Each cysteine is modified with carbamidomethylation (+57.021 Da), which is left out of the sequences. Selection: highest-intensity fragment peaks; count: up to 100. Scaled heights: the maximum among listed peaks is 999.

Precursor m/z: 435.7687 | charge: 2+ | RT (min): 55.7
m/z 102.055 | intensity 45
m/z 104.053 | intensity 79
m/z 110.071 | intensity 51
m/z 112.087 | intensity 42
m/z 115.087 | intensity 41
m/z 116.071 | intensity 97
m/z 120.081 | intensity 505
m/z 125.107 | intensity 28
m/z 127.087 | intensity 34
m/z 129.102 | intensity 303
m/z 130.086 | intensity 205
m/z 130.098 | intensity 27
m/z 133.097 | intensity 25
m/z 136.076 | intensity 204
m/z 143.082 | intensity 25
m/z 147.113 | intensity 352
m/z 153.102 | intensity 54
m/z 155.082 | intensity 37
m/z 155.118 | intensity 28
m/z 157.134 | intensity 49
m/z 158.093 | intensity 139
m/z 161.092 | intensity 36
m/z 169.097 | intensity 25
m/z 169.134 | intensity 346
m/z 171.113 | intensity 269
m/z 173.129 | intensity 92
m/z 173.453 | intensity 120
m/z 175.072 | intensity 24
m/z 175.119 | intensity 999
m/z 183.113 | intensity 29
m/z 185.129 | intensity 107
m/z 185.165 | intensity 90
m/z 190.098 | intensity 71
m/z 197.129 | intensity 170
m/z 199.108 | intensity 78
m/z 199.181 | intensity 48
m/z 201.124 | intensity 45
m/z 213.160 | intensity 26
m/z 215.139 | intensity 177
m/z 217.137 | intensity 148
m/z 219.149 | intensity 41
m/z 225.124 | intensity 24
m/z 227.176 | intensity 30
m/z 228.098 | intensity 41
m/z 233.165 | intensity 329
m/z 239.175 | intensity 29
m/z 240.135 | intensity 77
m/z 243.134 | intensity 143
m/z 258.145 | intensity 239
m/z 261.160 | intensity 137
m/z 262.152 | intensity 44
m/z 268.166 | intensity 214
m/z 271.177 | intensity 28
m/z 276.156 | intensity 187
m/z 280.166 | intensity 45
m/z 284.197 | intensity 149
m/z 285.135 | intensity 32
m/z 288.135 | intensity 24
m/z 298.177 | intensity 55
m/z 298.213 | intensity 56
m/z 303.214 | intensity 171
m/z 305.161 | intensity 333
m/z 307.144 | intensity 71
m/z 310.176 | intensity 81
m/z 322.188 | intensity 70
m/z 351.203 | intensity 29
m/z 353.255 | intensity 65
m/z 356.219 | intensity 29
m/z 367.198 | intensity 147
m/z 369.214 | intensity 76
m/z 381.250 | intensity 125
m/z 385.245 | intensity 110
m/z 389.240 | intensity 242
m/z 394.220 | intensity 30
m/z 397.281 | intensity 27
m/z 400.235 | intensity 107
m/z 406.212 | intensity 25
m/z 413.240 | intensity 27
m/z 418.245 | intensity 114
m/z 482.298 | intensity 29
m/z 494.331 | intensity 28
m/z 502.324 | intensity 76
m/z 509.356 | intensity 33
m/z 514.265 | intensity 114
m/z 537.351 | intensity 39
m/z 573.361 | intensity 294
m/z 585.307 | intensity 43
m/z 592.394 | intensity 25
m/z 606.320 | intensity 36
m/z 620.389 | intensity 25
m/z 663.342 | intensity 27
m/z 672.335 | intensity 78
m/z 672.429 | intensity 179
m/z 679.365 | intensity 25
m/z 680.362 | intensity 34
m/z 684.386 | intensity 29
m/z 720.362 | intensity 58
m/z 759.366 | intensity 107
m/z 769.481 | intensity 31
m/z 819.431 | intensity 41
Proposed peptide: TPVAIIEK, 0.99
Modified residues: none
Molecular formula: C40H71N9O12
Precursor mass error: +0.7 ppm
Intensity explained: 33%
Bonds covered: 7 of 7
Precursor neutral mass: 869.523 Da
Order not fixed by the main ion series: none
Fragment assignments: 147.113 y1 | 276.156 y2 | 389.240 y3 | 502.324 y4 | 573.361 y5 | 672.429 y6 | 769.481 y7 | 385.245 y7++ | 199.108 b2 | 298.177 b3 | 369.214 b4 | 482.298 b5 | 129.102 y1-H2O | 130.086 y1-NH3 | 258.145 y2-H2O | 280.166 b3-H2O | 351.203 b4-H2O | 171.113 a2 | 268.166 int(PVA) | 284.197 int(VAI) | 298.213 int(AII) | 356.219 int(IIE) | 381.250 int(PVAI) | 397.281 int(VAII) | 494.331 int(PVAII) | 102.055 imm E

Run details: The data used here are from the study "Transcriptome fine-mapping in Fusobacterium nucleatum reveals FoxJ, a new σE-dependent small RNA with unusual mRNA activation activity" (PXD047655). Origin (species): Fusobacterium nucleatum subsp. nucleatum ATCC 23726. Sample conditions: strain: ATCC 23726; material: cells; genome: NZ_CP028109.1. Protease: trypsin. Which instrument and fragmentation? Orbitrap Fusion and HCD.